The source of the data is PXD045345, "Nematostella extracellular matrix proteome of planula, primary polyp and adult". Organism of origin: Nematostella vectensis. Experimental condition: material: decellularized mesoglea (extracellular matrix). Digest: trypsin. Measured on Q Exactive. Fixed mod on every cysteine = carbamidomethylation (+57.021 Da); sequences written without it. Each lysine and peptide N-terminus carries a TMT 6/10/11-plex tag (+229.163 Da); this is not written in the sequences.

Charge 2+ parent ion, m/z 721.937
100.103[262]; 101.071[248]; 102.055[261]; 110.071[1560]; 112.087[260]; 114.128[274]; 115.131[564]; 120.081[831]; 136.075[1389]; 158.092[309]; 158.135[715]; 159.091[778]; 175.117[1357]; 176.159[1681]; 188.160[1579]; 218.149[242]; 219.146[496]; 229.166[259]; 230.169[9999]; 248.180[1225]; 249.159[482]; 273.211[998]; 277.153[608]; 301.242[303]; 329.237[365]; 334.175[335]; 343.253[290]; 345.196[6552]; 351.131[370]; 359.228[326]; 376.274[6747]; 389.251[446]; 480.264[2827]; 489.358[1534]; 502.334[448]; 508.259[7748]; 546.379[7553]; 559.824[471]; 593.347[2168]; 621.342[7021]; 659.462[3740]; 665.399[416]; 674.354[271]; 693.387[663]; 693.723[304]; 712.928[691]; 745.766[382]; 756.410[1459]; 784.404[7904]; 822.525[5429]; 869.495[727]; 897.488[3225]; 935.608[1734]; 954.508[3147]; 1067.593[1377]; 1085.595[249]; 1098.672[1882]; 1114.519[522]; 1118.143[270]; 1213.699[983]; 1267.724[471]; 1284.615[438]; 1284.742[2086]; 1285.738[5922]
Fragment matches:
ion	m/z
y1 +K	376.274
y2 +I	489.358
y3 +G	546.379
y4 +I	659.462
y5 +Y	822.525
y6 +I	935.608
y7 +Y	1098.672
b1 +D	345.196
b2 +Y	508.259
b3 +I	621.342
b4 +Y	784.404
b5 +I	897.488
b6 +G	954.508
b7 +I	1067.593
a2	480.264
a3	593.347
a4	756.410
a5	869.495
parent-18(2+)	712.928
internal YI-28	249.159
internal YI	277.153
internal YIG	334.175
imm. Y	136.075
cleaved tag	230.169
Suggested sequence: DYIYIGIK, probability 99%
Bonds covered: 7 of 7; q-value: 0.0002; Order not fixed by the main ion series: none